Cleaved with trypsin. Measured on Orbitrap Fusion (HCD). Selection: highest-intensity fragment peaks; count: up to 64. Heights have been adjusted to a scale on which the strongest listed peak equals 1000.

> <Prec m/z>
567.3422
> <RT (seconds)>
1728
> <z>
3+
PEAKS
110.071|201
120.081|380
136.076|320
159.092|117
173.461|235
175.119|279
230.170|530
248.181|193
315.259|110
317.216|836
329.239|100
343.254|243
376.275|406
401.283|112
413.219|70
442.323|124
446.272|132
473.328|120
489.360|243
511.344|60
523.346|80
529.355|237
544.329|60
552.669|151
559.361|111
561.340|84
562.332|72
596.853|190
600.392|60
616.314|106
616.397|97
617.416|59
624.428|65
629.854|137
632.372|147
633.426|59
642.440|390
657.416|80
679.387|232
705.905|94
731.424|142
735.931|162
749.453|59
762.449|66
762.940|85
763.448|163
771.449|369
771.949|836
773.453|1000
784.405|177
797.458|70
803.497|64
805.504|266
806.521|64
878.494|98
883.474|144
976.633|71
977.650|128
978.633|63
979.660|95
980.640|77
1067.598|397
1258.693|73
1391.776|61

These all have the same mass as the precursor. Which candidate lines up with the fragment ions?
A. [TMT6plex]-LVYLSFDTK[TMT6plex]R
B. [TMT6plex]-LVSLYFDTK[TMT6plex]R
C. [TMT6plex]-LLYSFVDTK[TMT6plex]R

Answer: B, [TMT6plex]-LVSLYFDTK[TMT6plex]R. For the b and y ions, the match counts are 11 for A, 13 for B and 7 for C.

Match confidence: confident
Peak labels:
  120.08 F immonium
  136.08 Y immonium
  175.12 y1
  230.17 whole tag
  315.26 a1
  317.22 y3++
  343.25 b1
  442.32 b2
  511.34 b3-H2O
  529.36 b3
  561.34 precursor-H2O+++
  616.40 y3-NH3
  624.43 b4-H2O
  629.85 y8++
  633.43 y3
  642.44 b4
  679.39 y9++
  731.42 y4-NH3
  763.45 b9++
  805.50 b5
  878.49 y5-NH3
  1067.60 b7
  1258.69 y8